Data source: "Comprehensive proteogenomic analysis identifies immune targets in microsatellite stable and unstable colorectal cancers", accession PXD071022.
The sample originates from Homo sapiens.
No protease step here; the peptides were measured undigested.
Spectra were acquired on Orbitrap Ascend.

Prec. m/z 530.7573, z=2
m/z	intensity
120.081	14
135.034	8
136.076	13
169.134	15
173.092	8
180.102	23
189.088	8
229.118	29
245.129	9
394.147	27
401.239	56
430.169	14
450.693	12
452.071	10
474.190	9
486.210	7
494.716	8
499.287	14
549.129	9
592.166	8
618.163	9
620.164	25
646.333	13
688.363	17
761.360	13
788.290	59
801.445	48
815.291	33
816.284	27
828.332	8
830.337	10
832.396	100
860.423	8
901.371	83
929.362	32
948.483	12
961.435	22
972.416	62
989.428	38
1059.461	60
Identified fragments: 646.333 [y5]; 761.360 [y6 +D]; 832.396 [y7 +A]; 961.435 [y8 +E]; 229.118 [b2 +VE]
Match: VEADDVRAW
Certainty: 0.99
Also possible: nothing close
Modifications: none
Mass error: +1.4 ppm
Intensity explained: 18%
Bonds covered: 4 of 8
Order not fixed by the main ion series: D5-W9